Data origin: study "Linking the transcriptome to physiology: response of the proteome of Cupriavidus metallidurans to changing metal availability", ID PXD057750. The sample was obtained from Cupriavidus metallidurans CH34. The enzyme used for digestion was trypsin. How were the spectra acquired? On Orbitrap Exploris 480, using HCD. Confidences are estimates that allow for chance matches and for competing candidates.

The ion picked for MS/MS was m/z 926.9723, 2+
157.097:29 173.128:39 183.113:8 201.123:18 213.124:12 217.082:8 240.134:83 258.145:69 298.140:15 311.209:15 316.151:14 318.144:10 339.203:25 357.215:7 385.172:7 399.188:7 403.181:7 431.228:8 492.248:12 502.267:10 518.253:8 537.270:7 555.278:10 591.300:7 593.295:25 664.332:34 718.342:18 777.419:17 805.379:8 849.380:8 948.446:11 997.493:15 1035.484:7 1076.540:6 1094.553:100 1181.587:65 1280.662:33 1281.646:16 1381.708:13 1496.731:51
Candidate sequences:
1) GVTVN[Deamidated]TVSPGYIATDMVK (prob. 99%)
Mods: deamidation on N5
Elemental formula: C81H133N19O28S
Error: +0.7 ppm
Matched intensity: 86%
Order not shown by the fragments: G1-V2, G10-Y11, D15-K18
Assigned peaks:
b2	157.097
internal VT-CO	173.128
internal VT-H2O	183.113
internal VT	201.123
internal N[Deamidated]T	217.082
b3-H2O	240.134
b3	258.145
internal TVN[Deamidated]-H2O	298.140
internal TVN[Deamidated]	316.151
internal PGY	318.144
b4-H2O	339.203
b4	357.215
internal N[Deamidated]TVS	403.181
internal PGYI	431.228
y4	492.248
internal PGYIA	502.267
b6-H2O	555.278
y11^2	591.300
y5	593.295
y6	664.332
y7	777.419
y9	997.493
b11	1076.540
y10	1094.553
y11	1181.587
y12	1280.662
y13	1381.708
y14	1496.731